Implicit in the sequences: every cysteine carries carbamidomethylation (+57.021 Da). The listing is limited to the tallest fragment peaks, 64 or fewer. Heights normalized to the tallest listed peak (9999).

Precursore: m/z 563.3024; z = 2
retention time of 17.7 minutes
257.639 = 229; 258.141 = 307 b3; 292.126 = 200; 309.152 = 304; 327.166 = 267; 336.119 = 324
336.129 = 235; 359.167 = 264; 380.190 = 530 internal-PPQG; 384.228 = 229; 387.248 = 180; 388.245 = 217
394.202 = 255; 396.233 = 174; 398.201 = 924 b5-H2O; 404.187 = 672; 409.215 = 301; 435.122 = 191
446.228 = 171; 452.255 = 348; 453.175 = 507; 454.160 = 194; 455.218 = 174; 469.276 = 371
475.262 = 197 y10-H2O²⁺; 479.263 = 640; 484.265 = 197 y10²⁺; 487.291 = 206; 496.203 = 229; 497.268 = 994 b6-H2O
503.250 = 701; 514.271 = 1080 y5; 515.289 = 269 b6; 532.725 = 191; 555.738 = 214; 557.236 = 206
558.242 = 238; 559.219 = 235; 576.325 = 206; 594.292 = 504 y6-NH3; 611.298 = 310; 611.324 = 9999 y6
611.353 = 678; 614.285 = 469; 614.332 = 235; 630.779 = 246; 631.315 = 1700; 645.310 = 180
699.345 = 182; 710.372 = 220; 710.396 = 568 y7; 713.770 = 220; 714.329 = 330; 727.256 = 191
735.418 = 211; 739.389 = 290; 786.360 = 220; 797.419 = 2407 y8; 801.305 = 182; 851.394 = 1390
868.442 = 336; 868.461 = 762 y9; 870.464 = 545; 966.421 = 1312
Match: GTVASVPPQGGR
Estimated confidence: 0.99
Could also be: none
Formula: C47H80N16O16
Calculated mass: 1124.5938 Da
Precursor mass error: -3.2 ppm
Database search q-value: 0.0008
From protein: ATP-dependent Clp protease ATP-binding subunit ClpX (clpX, B8GX14)
Residues: 216-227
Observed mass: 1124.590 Da
Peptide ends: one end was not made by the enzyme
Order not shown by the fragments: G1-T2, P8-R12

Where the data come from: Sample species: Caulobacter vibrioides NA1000. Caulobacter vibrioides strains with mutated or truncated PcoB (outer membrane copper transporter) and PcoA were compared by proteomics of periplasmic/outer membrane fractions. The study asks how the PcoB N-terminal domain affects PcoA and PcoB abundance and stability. Sample conditions: strain: NA1000; medium: PYE. Peptides were generated by digestion with trypsin. Instrument | timsTOF Pro.